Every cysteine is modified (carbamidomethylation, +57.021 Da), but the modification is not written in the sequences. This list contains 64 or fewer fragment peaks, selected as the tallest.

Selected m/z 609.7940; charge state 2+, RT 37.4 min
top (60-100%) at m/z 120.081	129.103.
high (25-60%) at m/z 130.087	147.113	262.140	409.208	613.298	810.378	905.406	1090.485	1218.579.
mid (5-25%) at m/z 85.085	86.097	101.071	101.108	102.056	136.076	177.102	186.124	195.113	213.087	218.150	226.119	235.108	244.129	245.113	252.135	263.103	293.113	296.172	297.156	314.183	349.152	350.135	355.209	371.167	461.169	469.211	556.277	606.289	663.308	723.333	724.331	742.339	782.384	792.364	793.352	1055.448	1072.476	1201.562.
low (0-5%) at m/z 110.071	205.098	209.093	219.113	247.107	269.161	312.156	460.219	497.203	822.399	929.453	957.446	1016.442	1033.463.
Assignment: KGQYEGFFDK [0.99]
Calculated monoisotopic mass: 1217.5717 Da
Precursor error: +1.4 ppm
Bonds covered: 9 of 9
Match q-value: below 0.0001
Neutral mass: 1217.573 Da
Order not fixed by the main ion series: none
Fragment annotation:
  101.071 imm Q
  101.108 a1
  102.056 imm E
  120.081 imm F
  129.103 y1-H2O
  130.087 y1-NH3
  136.076 imm Y
  147.113 y1
  177.102 int GF-CO
  186.124 b2
  205.098 int GF
  235.108 int FD-CO
  244.129 y2-H2O
  245.113 y2-NH3
  262.140 y2
  263.103 int FD
  293.113 int YE
  296.172 b3-H2O
  297.156 b3-NH3
  314.183 b3
  349.152 int GQY
  350.135 int YEG
  409.208 y3
  460.219 b4-NH3
  497.203 int YEGF
  556.277 y4
  606.289 b5
  613.298 y5
  663.308 b6
  724.331 y6-H2O
  742.339 y6
  782.384 a7
  792.364 b7-H2O
  793.352 b7-NH3
  810.378 b7
  905.406 y7
  929.453 a8
  957.446 b8
  1016.442 y8-NH3
  1033.463 y8
  1055.448 b9-NH3
  1072.476 b9
  1090.485 y9
  1218.579 p

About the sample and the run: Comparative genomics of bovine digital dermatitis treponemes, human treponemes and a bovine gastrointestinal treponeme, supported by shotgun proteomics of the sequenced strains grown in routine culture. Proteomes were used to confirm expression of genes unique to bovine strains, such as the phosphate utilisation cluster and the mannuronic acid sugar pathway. The sample: organism: Treponema phagedenis; material: cell pellet. Digestion: trypsin. Spectra from Q Exactive.